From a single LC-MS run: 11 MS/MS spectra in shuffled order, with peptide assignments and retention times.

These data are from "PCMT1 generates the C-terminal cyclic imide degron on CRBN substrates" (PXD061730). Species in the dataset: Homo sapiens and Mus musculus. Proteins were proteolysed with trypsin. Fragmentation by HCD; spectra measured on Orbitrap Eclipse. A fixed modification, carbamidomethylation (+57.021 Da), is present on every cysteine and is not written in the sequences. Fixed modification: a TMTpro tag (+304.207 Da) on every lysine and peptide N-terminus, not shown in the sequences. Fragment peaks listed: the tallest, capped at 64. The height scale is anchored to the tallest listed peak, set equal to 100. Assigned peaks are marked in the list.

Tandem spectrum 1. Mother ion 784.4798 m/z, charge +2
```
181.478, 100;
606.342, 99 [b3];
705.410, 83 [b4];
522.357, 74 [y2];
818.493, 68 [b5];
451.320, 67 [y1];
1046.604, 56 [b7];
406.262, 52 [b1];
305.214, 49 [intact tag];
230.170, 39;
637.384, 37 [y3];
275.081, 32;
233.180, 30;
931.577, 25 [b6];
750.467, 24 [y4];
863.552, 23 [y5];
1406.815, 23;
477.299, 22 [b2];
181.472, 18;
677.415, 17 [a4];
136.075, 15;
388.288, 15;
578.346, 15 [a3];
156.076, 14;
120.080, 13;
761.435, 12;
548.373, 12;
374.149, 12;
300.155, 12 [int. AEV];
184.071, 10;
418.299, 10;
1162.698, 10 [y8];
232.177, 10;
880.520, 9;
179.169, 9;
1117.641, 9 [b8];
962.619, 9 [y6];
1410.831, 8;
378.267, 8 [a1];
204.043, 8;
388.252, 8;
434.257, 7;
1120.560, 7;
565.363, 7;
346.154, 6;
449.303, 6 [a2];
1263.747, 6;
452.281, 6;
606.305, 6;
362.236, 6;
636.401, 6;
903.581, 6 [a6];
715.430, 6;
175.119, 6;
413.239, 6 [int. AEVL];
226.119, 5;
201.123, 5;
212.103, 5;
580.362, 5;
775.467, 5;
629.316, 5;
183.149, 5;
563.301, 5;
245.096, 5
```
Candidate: TAEVLLDAK (prob. 0.99)
Recorded at 113.8 min

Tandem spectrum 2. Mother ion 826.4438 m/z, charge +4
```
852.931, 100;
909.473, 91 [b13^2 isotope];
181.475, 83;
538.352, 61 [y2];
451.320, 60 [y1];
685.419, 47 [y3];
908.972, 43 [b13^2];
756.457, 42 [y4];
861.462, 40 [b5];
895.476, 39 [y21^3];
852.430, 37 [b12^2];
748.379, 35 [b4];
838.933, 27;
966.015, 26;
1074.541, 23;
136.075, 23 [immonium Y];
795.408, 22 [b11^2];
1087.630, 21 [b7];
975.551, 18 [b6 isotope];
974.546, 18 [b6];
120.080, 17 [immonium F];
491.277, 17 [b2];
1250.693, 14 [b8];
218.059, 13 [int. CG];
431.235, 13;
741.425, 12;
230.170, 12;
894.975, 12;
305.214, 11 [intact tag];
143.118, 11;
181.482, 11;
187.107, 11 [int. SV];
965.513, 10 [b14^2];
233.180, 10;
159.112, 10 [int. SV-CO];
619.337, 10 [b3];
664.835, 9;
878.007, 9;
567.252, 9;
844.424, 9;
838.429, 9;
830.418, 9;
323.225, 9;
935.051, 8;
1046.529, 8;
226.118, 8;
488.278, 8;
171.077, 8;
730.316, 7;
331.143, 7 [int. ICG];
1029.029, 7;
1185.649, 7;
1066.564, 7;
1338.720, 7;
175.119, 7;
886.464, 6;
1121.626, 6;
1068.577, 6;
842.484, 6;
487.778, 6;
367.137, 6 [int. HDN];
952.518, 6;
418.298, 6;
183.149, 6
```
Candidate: ADQELLLYSHDNIICGITSVAFSK (prob. 0.99)
Recorded at 171.3 min

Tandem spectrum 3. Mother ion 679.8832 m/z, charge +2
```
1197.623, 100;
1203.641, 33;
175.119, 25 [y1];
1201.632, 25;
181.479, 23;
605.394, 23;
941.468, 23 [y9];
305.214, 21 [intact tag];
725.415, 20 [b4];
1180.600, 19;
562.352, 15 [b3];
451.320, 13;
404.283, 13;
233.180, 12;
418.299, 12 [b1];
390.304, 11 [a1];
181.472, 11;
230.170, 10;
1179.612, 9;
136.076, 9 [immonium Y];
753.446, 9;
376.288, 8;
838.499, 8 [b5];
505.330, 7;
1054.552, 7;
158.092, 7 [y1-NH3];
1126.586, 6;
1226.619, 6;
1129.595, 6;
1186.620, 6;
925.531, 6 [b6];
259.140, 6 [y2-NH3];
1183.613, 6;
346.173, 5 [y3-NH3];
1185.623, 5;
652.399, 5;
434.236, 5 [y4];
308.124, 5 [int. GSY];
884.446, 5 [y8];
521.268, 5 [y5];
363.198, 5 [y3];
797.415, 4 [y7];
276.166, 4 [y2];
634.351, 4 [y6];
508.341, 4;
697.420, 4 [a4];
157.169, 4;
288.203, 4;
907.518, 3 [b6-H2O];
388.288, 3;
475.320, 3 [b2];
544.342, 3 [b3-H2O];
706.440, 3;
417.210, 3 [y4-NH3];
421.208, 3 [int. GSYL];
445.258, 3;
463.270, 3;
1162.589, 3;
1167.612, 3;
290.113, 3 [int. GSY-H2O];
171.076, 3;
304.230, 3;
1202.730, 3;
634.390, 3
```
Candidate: IGSYLSASTR (prob. 0.99)
Recorded at 98.3 min

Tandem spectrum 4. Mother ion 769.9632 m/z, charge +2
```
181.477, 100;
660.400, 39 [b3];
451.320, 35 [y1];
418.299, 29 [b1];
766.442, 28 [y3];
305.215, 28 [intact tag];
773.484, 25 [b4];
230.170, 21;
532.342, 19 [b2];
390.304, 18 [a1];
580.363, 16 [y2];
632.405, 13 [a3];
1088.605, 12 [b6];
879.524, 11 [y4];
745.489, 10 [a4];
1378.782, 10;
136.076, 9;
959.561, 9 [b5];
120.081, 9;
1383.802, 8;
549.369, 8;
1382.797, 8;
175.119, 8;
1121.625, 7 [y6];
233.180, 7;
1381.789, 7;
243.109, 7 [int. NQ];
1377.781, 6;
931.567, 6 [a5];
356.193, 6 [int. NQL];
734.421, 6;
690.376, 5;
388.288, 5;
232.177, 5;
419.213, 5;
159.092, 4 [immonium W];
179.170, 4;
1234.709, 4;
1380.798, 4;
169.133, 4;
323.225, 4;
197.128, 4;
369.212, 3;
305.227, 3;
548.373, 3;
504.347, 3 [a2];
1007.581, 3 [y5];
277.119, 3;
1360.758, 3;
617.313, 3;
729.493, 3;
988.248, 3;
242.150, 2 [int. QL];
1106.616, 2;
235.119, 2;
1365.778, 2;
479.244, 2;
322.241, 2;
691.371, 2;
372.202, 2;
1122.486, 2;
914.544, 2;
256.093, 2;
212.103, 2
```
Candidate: LNQLWEK (prob. 0.99)
Recorded at 124.6 min

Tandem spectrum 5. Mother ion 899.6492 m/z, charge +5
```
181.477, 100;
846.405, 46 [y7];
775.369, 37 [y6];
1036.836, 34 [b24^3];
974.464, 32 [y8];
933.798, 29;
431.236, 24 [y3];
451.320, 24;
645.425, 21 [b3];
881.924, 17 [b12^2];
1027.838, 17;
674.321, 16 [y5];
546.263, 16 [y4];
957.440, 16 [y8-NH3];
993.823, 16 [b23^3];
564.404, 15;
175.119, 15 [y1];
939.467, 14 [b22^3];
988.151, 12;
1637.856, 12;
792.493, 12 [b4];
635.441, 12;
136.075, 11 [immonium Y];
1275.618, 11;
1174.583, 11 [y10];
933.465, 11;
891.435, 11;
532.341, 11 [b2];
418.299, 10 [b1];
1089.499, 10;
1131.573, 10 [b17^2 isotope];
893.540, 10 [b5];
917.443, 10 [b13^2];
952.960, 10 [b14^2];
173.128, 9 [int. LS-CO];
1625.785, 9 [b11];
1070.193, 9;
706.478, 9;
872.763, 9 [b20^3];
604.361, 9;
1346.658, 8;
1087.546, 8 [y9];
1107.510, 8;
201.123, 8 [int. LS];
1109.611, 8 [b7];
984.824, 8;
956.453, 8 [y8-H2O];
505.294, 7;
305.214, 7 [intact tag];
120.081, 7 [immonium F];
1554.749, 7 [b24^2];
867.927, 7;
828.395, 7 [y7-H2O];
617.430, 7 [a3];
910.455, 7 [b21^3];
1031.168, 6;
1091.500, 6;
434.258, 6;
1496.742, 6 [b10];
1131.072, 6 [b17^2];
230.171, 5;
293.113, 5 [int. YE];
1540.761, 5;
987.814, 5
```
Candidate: LNLFTTDEEEEHAALSRPEELSYEVISIQATQDQQR (prob. 0.99)
Recorded at 168.2 min

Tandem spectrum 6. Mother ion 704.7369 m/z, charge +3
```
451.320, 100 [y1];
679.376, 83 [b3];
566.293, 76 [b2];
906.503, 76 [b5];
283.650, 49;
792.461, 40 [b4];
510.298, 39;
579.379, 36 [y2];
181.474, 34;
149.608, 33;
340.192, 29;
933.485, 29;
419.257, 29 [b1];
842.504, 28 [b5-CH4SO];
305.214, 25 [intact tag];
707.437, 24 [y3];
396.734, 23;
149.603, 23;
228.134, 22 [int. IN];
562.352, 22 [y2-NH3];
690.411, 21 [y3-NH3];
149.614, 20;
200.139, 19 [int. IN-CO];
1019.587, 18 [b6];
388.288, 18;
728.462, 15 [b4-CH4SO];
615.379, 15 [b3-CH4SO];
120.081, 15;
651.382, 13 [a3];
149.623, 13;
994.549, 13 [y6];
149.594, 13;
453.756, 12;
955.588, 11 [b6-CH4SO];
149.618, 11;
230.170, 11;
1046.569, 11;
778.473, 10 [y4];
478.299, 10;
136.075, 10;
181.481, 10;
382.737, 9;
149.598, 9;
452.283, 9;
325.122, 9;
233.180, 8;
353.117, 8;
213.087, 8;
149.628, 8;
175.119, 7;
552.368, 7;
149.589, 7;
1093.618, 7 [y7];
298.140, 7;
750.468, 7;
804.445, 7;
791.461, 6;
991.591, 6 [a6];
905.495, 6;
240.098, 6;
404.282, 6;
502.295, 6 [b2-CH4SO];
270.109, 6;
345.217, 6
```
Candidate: NM(ox)LINIVDTAQQK (prob. 0.99)
Recorded at 128.1 min

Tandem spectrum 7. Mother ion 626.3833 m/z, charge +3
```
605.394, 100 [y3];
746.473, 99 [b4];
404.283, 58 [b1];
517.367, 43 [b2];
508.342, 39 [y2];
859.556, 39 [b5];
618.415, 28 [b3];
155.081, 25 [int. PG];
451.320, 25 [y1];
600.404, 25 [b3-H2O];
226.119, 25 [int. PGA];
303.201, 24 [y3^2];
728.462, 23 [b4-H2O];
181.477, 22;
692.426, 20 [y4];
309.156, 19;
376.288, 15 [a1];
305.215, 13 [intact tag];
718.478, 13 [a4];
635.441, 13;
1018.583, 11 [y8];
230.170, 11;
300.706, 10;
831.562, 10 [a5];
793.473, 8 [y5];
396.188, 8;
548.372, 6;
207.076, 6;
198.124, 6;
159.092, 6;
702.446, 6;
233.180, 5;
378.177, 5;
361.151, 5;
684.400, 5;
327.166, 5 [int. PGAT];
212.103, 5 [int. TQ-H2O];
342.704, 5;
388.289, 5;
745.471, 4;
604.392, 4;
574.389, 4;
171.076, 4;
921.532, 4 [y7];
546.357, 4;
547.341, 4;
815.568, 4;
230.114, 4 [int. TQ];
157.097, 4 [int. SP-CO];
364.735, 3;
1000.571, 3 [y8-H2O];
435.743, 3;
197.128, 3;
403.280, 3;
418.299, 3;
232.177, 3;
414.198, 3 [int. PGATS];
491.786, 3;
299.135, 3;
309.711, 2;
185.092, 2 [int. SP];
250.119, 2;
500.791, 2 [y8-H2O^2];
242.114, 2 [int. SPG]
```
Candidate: VITQIPGATSPGK (prob. 0.99)
Recorded at 109.7 min

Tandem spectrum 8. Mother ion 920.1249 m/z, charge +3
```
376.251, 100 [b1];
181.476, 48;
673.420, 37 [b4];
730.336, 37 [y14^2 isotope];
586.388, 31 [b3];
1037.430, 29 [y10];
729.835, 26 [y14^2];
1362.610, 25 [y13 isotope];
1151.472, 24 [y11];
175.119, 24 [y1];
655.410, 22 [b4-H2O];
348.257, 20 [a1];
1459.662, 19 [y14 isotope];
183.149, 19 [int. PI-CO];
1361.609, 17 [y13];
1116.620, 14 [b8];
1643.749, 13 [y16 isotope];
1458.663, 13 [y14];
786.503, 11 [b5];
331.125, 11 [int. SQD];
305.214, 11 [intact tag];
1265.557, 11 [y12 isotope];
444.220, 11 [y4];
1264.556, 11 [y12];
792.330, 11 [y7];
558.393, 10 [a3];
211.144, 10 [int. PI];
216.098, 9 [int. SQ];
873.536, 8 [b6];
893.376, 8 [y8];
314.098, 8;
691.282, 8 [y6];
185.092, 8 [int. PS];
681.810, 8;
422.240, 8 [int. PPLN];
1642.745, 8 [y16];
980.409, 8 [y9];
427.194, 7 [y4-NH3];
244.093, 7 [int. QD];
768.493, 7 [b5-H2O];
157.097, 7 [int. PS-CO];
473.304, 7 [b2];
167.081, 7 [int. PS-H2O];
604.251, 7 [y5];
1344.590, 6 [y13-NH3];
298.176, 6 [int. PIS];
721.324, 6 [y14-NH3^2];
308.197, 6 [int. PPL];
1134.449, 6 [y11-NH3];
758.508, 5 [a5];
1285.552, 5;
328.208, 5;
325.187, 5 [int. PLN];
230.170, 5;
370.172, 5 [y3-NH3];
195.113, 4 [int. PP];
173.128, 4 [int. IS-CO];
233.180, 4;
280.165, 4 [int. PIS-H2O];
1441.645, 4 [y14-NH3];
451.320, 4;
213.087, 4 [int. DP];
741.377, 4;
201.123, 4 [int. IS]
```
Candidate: APISLSQDPSPPLNGSTTSCGPDR (prob. 0.99)
Recorded at 104.7 min

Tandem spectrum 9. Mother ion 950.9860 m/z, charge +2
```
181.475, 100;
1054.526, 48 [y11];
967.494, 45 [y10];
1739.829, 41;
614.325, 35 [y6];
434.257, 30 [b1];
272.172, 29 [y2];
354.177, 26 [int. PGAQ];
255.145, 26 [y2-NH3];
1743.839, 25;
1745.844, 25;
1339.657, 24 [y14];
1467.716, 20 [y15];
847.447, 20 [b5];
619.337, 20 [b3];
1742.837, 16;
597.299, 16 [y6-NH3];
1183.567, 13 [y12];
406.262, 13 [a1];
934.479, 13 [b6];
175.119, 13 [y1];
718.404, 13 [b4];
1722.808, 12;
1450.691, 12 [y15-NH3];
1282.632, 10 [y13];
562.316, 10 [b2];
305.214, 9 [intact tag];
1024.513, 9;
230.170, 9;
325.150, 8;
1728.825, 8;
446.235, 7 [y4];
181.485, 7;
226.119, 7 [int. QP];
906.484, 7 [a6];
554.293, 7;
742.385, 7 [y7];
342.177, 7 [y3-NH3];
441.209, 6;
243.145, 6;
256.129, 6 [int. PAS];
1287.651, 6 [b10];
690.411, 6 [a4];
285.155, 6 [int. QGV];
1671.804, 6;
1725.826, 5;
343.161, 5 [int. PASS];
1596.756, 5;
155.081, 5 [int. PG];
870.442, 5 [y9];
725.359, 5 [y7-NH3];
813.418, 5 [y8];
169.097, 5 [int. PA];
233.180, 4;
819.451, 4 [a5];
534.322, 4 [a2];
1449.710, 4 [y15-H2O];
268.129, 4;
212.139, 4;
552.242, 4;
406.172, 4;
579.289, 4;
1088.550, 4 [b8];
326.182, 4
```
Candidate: EQGVESPGAQPASSPR (prob. 0.99)
Recorded at 58.5 min

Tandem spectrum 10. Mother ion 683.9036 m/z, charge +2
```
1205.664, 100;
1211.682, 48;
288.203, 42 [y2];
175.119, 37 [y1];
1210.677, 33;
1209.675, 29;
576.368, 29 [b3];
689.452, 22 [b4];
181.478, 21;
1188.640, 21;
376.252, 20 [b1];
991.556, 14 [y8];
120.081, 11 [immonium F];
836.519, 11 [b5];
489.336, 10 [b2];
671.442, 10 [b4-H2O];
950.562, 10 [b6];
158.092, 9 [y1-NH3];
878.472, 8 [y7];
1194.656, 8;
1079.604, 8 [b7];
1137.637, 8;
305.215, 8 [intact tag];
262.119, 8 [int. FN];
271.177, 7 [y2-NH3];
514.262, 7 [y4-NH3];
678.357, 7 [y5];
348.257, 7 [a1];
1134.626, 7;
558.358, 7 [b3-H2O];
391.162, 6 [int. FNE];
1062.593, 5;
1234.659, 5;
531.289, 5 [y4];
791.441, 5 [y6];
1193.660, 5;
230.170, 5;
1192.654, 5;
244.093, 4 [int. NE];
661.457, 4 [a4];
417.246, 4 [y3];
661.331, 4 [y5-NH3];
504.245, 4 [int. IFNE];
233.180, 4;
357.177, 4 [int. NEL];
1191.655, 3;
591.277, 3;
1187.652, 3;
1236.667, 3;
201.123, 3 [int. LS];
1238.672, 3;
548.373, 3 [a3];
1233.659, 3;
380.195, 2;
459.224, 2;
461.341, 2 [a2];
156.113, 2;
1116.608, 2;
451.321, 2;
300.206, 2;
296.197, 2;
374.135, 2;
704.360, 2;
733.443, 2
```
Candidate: ALSIFNELR (prob. 0.99)
Recorded at 140.5 min

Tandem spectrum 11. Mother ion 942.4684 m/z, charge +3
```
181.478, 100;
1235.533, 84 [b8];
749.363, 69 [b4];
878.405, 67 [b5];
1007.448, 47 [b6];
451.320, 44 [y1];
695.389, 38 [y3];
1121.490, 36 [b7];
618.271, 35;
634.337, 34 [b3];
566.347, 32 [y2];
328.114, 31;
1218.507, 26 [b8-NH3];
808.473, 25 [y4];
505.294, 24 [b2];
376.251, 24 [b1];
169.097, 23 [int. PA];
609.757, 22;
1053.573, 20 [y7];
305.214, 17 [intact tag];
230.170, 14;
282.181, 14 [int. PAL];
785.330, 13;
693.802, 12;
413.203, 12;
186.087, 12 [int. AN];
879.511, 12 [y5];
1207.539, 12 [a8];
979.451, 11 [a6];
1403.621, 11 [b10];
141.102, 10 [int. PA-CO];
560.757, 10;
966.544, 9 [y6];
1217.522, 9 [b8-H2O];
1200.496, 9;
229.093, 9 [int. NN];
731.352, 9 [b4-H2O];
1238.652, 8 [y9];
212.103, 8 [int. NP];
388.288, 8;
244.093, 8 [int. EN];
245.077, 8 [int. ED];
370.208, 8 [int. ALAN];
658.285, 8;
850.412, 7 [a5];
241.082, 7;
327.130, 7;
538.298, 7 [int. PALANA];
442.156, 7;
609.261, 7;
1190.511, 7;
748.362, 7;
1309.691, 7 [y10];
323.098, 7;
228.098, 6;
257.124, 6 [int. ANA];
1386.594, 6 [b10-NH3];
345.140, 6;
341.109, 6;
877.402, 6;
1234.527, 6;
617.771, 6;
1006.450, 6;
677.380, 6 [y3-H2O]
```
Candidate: AEEDEENNPALANASSALEDK (prob. 0.99)
Recorded at 110.2 min